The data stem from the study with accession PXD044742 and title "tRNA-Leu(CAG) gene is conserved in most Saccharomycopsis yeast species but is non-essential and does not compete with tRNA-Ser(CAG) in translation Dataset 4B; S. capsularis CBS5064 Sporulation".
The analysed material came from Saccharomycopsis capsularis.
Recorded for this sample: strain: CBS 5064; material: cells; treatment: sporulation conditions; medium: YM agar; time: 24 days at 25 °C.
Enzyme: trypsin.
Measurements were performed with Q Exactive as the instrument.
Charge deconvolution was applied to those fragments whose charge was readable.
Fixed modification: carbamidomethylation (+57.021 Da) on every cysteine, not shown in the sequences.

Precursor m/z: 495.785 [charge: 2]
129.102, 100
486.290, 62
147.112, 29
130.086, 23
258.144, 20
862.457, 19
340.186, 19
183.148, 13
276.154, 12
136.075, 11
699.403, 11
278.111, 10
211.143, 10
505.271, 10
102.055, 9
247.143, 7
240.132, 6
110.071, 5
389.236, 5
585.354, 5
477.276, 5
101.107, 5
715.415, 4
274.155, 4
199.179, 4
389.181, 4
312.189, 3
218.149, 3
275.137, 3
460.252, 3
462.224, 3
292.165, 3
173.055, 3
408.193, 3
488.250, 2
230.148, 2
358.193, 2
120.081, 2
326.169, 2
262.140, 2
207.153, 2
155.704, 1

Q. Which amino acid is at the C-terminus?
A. K, that is, lysine.

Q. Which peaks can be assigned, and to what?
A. a1 at 101.107, imm. E at 102.055, y1-H2O at 129.102, y1-NH3 at 130.086, imm. Y at 136.075, y1 at 147.112, int. PI-CO at 183.148, int. PI at 211.143, y2-H2O at 258.144, b2-H2O at 274.155, b2-NH3 at 275.137, y2 at 276.154, int. YN at 278.111, b2 at 292.165, int. PIE at 340.186, b3-NH3 at 389.181, y3 at 389.236, a4 at 477.276, y4 at 486.290, b4-NH3 at 488.250, b4 at 505.271, y5 at 585.354, y6 at 699.403, b6 at 715.415, y7 at 862.457

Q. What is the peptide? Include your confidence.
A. KYNVPIEK [99%]

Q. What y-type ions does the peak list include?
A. y1, y2, y3, y4, y5, y6 and y7.

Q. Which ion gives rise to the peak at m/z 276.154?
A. Peak at m/z 276.154, assigned y2: the last 2 residues (EK), charge 1+.

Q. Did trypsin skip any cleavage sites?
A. After K1; 1 in total.

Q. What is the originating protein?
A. DNA topoisomerase I (DASC09_019720, A0AAV5QIL9, Saccharomycopsis crataegensis), residues 844 to 851.